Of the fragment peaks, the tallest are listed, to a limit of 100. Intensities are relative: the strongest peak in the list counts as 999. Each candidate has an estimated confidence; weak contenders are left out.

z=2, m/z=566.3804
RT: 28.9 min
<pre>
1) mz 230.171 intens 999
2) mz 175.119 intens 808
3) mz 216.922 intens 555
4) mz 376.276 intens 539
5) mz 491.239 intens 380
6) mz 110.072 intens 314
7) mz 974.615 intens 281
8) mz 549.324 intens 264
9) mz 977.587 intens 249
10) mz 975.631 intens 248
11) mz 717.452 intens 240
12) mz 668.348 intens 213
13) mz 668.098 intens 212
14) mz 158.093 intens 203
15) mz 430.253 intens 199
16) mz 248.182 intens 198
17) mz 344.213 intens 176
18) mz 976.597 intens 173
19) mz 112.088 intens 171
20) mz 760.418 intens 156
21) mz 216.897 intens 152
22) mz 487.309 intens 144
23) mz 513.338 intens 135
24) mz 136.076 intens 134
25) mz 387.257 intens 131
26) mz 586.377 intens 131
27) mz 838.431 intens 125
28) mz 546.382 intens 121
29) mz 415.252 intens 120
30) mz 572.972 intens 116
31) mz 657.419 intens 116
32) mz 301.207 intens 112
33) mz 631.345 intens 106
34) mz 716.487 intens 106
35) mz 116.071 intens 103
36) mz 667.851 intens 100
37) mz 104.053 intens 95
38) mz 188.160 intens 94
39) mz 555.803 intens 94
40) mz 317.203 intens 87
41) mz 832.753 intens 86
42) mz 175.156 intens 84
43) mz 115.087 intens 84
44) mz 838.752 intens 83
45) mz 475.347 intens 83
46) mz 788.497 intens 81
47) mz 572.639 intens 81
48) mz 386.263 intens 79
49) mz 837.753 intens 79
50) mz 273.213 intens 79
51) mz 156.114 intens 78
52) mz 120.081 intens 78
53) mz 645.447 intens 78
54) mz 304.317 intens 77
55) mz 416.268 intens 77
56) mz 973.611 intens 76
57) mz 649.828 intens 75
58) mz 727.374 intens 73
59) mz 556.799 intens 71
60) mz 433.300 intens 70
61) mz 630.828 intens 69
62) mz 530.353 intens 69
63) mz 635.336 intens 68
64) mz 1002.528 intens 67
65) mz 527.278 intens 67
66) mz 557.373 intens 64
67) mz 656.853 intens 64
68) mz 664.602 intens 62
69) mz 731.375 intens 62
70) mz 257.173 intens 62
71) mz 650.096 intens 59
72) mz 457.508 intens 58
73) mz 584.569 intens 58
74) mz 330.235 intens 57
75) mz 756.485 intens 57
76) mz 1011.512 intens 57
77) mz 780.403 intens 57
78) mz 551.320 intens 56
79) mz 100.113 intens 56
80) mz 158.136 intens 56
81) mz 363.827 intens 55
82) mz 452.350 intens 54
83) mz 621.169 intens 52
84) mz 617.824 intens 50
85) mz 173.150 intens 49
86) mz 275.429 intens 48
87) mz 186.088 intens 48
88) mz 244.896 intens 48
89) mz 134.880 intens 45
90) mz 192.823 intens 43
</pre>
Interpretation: [TMT6plex]-SVAVAVK[TMT6plex] (0.90)
PTMs: a TMT 6/10/11-plex tag on the N-terminus and a TMT 6/10/11-plex tag on K7; Precursor error: +3.0 ppm; Bond coverage: 6 of 6; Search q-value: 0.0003; Order not fixed by the main ion series: none
Peak assignments: 376.276: y1; 475.347: y2; 546.382: y3; 645.447: y4; 716.487: y5; 317.203: b1; 416.268: b2; 487.309: b3; 586.377: b4; 657.419: b5; 756.485: b6; 557.373: prec-H2O²⁺; 230.171: tag ion

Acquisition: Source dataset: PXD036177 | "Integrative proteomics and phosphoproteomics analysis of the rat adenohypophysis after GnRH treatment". Source organism: Rattus norvegicus. Digestion was done with trypsin. Instrument and fragmentation method: Q Exactive HF, HCD.